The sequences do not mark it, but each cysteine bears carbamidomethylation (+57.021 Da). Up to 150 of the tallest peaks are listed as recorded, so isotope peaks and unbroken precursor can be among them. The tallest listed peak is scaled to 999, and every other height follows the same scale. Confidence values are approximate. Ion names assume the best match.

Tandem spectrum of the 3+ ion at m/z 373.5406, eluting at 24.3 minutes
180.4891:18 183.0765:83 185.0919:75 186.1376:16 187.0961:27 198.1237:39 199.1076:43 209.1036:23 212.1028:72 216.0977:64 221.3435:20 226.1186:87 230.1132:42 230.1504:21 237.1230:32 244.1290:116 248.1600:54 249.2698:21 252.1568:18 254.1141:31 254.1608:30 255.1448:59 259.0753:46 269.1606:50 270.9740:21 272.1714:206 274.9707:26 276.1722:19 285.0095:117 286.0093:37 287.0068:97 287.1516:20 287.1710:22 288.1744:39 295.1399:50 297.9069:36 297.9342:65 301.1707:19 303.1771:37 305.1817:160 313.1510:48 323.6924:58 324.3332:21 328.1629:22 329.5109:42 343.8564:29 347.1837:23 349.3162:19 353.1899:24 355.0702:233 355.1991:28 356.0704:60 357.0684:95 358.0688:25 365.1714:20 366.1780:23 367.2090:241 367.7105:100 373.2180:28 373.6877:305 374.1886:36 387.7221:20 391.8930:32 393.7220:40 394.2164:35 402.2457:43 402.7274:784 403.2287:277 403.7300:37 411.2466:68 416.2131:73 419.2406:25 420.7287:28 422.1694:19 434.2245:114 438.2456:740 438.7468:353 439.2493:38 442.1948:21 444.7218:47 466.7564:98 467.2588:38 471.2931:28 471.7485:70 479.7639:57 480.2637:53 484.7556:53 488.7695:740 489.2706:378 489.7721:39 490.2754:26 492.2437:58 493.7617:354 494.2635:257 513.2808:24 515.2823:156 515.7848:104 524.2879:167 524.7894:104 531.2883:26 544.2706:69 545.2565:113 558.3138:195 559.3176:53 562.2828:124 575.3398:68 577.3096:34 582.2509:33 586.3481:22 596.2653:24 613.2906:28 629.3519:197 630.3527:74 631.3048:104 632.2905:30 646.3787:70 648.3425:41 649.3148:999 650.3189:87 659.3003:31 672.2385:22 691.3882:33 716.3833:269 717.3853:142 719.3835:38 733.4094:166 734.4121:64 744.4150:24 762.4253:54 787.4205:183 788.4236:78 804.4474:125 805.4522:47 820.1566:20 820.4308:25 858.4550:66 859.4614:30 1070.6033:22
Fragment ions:
272.1714  y2
575.3398  y4
288.1744  y4(2+)
646.3787  y5
323.6924  y5(2+)
733.4094  y6
367.2090  y6(2+)
804.4474  y7
402.7274  y7(2+)
438.2456  y8(2+)
488.7695  y9(2+)
524.2879  y10(2+)
244.1290  b3
544.2706  b7
254.1608  y2-18
255.1448  y2-17
411.2466  y3-17
558.3138  y4-17
629.3519  y5-17
716.3833  y6-17
787.4205  y7-17
393.7220  y7-18(2+)
394.2164  y7-17(2+)
858.4550  y8-17
479.7639  y9-18(2+)
515.2823  y10-18(2+)
226.1186  b3-18
212.1028  internal-AAS-18
230.1132  internal-AAS
367.7105  y6(2+) 13C
403.2287  y7(2+) 13C
403.7300  y7(2+) 13C2
438.7468  y8(2+) 13C
439.2493  y8(2+) 13C2
480.2637  y9-18(2+) 13C
489.2706  y9(2+) 13C
489.7721  y9(2+) 13C2
490.2754  y9(2+) 13C3
515.7848  y10-18(2+) 13C
524.7894  y10(2+) 13C
559.3176  y4-17 13C
630.3527  y5-17 13C
717.3853  y6-17 13C
734.4121  y6 13C
788.4236  y7-17 13C
805.4522  y7 13C
859.4614  y8-17 13C
Suggested sequence: AATAASAFRPR
P(correct): 99%
Mods: none
Elemental formula: C48H79N17O14
Monoisotopic mass: 1117.5992 Da
Species: Chaetomium thermophilum
Precursor neutral mass: 1117.600 Da
Order not shown by the fragments: F8-R9, P10-R11

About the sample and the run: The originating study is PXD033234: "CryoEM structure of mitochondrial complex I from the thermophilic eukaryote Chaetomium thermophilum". This sample is of Thermochaetoides thermophila origin. Conditions of this sample: material: purified mitochondrial complex I. For digestion, trypsin was used. Instrument used: Orbitrap Fusion Lumos. Fragmentation used: HCD.